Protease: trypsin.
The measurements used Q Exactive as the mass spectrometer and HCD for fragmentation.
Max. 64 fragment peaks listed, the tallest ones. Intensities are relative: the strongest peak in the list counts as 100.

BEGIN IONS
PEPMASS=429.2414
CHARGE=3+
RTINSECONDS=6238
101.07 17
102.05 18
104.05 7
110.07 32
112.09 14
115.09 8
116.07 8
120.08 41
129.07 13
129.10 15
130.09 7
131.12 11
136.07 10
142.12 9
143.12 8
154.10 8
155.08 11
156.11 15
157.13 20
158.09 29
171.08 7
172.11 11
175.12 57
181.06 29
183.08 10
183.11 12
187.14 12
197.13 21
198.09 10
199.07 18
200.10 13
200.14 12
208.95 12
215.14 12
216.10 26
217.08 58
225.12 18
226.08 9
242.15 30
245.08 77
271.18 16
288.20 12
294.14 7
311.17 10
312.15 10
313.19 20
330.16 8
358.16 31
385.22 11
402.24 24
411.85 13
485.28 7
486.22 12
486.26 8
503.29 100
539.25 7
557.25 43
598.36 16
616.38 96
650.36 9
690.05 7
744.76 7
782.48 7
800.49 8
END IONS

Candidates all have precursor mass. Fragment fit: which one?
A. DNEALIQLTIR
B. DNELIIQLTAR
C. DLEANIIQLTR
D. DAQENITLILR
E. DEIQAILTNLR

E. b and y ions matched: 2 for A, 1 for B, 2 for C, 2 for D and 10 for E.

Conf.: 99%
Ion assignments:
* 503.29 = y4
* 616.38 = y5
* 245.08 = b2
* 217.08 = a2
* 175.12 = y1
* 557.25 = b5
* 358.16 = b3
* 242.15 = internal-IQ
* 158.09 = y1-NH3
* 216.10 = internal-TN
* 402.24 = y3
* 197.13 = internal-LT-H2O
* 313.19 = internal-IQA
* 102.05 = immonium E
* 101.07 = immonium Q
* 271.18 = y2-NH3
* 598.36 = y5-H2O
* 112.09 = immonium R-NH3
* 200.10 = internal-QA
* 288.20 = y2
* 187.14 = internal-LT-CO
* 486.22 = b4
* 215.14 = internal-LT
* 172.11 = internal-QA-CO
* 385.22 = y3-NH3
* 198.09 = internal-TN-H2O
* 800.49 = y7
* 486.26 = y4-NH3
* 330.16 = a3
* 539.25 = b5-H2O
* 782.48 = y7-H2O
* 485.28 = y4-H2O